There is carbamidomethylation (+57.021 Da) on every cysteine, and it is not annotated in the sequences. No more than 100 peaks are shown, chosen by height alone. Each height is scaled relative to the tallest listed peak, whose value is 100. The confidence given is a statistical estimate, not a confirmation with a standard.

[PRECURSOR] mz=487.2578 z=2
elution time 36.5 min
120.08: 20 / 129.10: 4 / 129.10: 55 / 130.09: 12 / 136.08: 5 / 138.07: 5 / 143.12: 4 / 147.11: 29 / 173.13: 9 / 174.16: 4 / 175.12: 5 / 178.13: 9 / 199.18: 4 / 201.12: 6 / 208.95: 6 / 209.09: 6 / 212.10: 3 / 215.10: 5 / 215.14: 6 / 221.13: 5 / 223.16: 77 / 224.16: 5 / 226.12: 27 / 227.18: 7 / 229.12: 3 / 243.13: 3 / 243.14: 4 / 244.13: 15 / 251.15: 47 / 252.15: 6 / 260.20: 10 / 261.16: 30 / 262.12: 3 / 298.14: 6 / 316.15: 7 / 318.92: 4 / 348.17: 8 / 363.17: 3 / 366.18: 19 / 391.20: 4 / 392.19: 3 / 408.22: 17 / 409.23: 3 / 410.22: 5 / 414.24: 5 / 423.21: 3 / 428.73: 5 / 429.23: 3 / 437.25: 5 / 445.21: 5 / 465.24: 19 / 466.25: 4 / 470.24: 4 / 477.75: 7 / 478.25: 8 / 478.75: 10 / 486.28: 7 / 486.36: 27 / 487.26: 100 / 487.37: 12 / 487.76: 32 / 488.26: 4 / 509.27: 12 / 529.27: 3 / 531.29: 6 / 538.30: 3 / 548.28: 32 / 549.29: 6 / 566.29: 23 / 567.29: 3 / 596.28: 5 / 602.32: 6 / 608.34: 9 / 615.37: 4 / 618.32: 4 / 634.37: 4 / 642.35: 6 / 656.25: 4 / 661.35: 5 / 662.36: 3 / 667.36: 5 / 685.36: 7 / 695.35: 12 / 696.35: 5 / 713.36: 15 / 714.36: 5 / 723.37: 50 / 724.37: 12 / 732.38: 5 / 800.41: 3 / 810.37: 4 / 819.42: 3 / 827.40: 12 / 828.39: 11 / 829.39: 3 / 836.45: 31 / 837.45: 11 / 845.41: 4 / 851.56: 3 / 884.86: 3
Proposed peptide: HIDVTFNK
Estimated confidence: almost certain, 99%
Modifications: none
Elemental formula: C44H68N12O13
Backbone bonds with an ion: 7 of 7
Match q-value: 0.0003
Protein match: Large ribosomal subunit protein uL6 (RPL9B, Q5AEN2)
Protein positions: 40-47
Measured neutral mass: 972.501 Da
Order not fixed by the main ion series: none
Matched peaks: 147.11 = y1; 261.16 = y2; 408.22 = y3; 509.27 = y4; 608.34 = y5; 723.37 = y6; 836.45 = y7; 251.15 = b2; 366.18 = b3; 465.24 = b4; 566.29 = b5; 713.36 = b6; 827.40 = b7; 129.10 = y1-H2O; 130.09 = y1-NH3; 243.14 = y2-H2O; 244.13 = y2-NH3; 391.20 = y3-NH3; 819.42 = y7-NH3; 348.17 = b3-H2O; 548.28 = b5-H2O; 695.35 = b6-H2O; 810.37 = b7-NH3; 223.16 = a2; 437.25 = a4; 538.30 = a5; 685.36 = a6; 478.25 = precursor-H2O++; 478.75 = precursor-NH3++; 487.26 = precursor++; 173.13 = VT-CO internal; 201.12 = VT internal; 215.10 = DV internal; 229.12 = ID internal; 262.12 = FN internal; 298.14 = DVT-H2O internal; 316.15 = DVT internal; 363.17 = TFN internal; 429.23 = IDVT internal; 120.08 = immonium F; 224.16 = a2 isotope; 252.15 = b2 isotope; 409.23 = y3 isotope; 466.25 = b4 isotope; 487.76 = precursor++ isotope; 488.26 = precursor++ 2nd isotope; 549.29 = b5-H2O isotope; 567.29 = b5 isotope; 696.35 = b6-H2O isotope; 714.36 = b6 isotope; 724.37 = y6 isotope; 837.45 = y7 isotope

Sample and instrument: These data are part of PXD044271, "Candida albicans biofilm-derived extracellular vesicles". Sample: Candida albicans. Biofilm EVs (20 µg protein) lysed in SDS with sonication, TCA precipitated, SP3 bead cleanup, DTT/IAA, Trypsin/Lys-C digestion; nanoLC (PepMap C18) coupled to Q Exactive, data-dependent MS/MS, Mascot search against Swiss-Prot Fungi. Recorded for this sample: strain: SC5314; material: biofilm-derived extracellular vesicles; medium: RPMI 1640 with HEPES; time: 48 h biofilm growth. The protease used was trypsin. Measured on Q Exactive HF.